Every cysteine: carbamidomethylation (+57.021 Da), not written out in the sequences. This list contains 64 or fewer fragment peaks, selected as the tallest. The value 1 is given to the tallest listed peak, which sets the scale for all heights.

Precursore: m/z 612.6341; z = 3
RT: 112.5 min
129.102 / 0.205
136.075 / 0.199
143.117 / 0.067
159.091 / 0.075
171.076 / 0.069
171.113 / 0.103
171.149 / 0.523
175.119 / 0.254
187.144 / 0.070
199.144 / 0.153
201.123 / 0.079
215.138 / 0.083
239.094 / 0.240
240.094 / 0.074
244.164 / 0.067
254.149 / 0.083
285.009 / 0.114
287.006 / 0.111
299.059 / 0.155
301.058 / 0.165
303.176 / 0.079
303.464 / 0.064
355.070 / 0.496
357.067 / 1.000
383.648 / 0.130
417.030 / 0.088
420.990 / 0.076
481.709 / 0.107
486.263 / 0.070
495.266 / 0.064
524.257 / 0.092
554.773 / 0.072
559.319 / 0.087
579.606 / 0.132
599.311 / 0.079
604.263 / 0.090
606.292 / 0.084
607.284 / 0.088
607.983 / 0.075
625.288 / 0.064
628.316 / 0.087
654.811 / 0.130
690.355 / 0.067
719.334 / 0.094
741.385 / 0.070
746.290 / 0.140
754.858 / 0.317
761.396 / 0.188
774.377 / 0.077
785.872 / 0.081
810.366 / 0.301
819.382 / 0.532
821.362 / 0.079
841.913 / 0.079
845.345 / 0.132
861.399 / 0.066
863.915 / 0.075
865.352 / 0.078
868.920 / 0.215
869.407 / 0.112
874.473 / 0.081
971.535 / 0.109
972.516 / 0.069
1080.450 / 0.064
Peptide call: VVEAEAEVPLAMAEALR, carrying a calcium ion in place of two protons (+37.947 Da) at an undetermined site [probable, 90%]
From protein: Flotillin-like protein FloA (floA, A0ABM5LZ58)
Residues: 276-292
Protein's organism: Bacillus atrophaeus
Precursor neutral mass: 1834.880 Da
Fragment ions:
a2: 171.149
y1: 175.119
b2: 199.144
y9++: 486.263
y5: 559.319
b6: 599.311
y12++: 654.811
y6: 690.355
y13++: 719.334
y14++: 754.858
y7: 761.396
y15-H2O++: 810.366
y15++: 819.382
b8: 865.352
y16++: 868.920
y8: 874.473
y9: 971.535

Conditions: The sample originates from Bacillus atrophaeus ATCC 9372. Sample conditions: strain: ATCC 9372; material: spores; extract: SDS-PAGE single band, trypsin digest. Digestion enzyme: trypsin. The instrument was Q Exactive HF.